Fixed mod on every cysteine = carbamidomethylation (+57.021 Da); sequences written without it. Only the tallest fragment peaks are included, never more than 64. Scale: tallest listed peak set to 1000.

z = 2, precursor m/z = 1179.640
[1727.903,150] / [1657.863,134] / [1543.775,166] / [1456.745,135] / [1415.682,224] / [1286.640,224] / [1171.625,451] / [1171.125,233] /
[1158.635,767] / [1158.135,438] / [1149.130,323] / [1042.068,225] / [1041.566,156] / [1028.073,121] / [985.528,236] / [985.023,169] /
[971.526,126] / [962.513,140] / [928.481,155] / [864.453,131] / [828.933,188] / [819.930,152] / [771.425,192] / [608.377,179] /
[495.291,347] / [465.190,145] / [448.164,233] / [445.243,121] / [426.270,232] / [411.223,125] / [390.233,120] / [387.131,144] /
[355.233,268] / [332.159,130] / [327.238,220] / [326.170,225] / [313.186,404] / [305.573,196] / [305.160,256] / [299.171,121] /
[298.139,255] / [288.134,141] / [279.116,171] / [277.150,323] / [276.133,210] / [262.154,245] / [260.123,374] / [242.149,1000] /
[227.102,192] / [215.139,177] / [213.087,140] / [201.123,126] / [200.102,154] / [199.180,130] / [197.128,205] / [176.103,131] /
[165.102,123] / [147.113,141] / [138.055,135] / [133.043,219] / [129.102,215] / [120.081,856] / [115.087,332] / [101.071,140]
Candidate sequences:
#1 AGLLGTLEEMRDEKLAQLITR[Deamidated] [90%]
Formula: C101H176N28O34S; Calculated monoisotopic mass: 2357.2624 Da; Intensity explained: 44%; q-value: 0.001; Precursor neutral mass: 2357.265 Da; Order not fixed by the main ion series: A1-L3, G5-D12
Ions assigned: 176.10 (y1), 277.15 (y2), 390.23 (y3), 242.15 (b3), 355.23 (b4), 1286.64 (b12), 1415.68 (b13), 1543.78 (b14), 828.93 (b15^2), 1727.90 (b16), 864.45 (b16^2), 928.48 (b17^2), 985.02 (b18^2), 1041.57 (b19^2), 260.12 (y2-17), 495.29 (b6-18), 608.38 (b7-18), 819.93 (b15-18^2), 101.07 (a2), 327.24 (a4), 1171.13 (precursor-17^2), 313.19 (int. LAQ), 426.27 (int. LAQL), 985.53 (b18^2+i), 1042.07 (b19^2+i), 1171.63 (precursor-17^2+i)

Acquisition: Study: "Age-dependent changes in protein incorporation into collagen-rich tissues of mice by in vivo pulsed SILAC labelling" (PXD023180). The sample originates from Mus musculus. The sample: treatment: pulsed SILAC heavy lysine diet. The peptides come from proteins digested with trypsin. Tandem mass spectra were obtained by HCD.